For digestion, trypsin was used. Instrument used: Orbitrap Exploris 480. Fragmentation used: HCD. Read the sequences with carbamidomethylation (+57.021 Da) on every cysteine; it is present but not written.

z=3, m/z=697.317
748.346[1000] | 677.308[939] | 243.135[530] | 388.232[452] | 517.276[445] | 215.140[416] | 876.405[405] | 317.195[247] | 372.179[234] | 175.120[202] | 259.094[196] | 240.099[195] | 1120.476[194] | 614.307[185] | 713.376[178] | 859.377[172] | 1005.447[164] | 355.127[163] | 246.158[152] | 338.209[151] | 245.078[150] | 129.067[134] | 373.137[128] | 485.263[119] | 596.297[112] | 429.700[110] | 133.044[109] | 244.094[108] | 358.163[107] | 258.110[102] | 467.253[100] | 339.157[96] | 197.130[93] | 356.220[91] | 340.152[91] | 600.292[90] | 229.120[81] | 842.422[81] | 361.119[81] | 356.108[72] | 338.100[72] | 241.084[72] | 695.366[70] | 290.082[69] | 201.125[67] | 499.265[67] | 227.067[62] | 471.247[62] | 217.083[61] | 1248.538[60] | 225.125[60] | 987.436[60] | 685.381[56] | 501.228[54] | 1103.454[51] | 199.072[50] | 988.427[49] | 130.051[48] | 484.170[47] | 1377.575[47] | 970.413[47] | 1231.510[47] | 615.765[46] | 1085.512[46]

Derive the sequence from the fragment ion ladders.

Precursor m/z 697.317 at 3+ works out to 2088.929 Da neutral mass.

The y ions, taken from the C-terminus, build up from water plus a proton (19.018):
y1 175.120: +156.102 = R
y2 246.158: +71.038 = A
y3 317.195: +71.037 = A
y4 388.232: +71.037 = A
y5 517.276: +129.044 = E
y6 677.308: +160.032 = C(+57.02)
y7 748.346: +71.038 = A
y8 876.405: +128.059 = Q
y9 1005.447: +129.042 = E
y10 1120.476: +115.029 = D
y11 1248.538: +128.062 = Q
y12 1377.575: +129.037 = E
Step from the final y ion to the whole peptide (MH+): 712.36 = a gap that this step does not resolve

In the b series, reading runs from the N-terminus and begins at a proton (1.007):
b2 243.135: +242.128 = a gap, perhaps E + L/I, or K + N
b3 356.220: +113.085 = L/I
b4 485.263: +129.043 = E
b5 614.307: +129.044 = E
b6 713.376: +99.069 = V
b7 842.422: +129.046 = E
b9 1085.512: +243.090 = a gap, perhaps D + Q, or E + N, or G + W

The steps fix <gap 242.128>LEEVEQDEQACEAAAR, where a mass stands for residues that they leave open. Each L may be isoleucine.

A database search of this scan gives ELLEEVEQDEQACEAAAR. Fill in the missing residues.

242.128 = EL (calculated 242.127)
Whole peptide: calculated 2088.927 Da, measured 2088.929.

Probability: 0.99
Assignments:
m/z 175.12: y(1)
m/z 246.16: y(2)
m/z 317.20: y(3)
m/z 388.23: y(4)
m/z 517.28: y(5)
m/z 677.31: y(6)
m/z 339.16: y(6)²⁺
m/z 748.35: y(7)
m/z 876.41: y(8)
m/z 1005.45: y(9)
m/z 1120.48: y(10)
m/z 1248.54: y(11)
m/z 1377.58: y(12)
m/z 243.14: b(2)
m/z 356.22: b(3)
m/z 485.26: b(4)
m/z 614.31: b(5)
m/z 713.38: b(6)
m/z 842.42: b(7)
m/z 1085.51: b(9)
m/z 499.27: y(5)-H2O
m/z 859.38: y(8)-NH3
m/z 429.70: y(8)-H2O²⁺
m/z 987.44: y(9)-H2O
m/z 988.43: y(9)-NH3
m/z 1103.45: y(10)-NH3
m/z 1231.51: y(11)-NH3
m/z 615.77: y(11)-H2O²⁺
m/z 225.13: b(2)-H2O
m/z 338.21: b(3)-H2O
m/z 467.25: b(4)-H2O
m/z 596.30: b(5)-H2O
m/z 695.37: b(6)-H2O
m/z 215.14: a(2)
m/z 685.38: a(6)
m/z 201.13: int(EV-CO)
m/z 217.08: int(DE-CO)
m/z 227.07: int(DE-H2O)
m/z 229.12: int(EV)
m/z 240.10: int(EQ-H2O)
m/z 241.08: int(EE-H2O)
m/z 244.09: int(QD)
m/z 245.08: int(DE)
m/z 258.11: int(EQ)
m/z 259.09: int(EE)
m/z 290.08: int(CE)
m/z 340.15: int(EEV-H2O)
m/z 355.13: int(EQD-H2O)
m/z 358.16: int(EEV)
m/z 361.12: int(ACE)
m/z 372.18: int(LEE)
m/z 373.14: int(EQD)
m/z 471.25: int(LEEV)
m/z 133.04: C(cam) immonium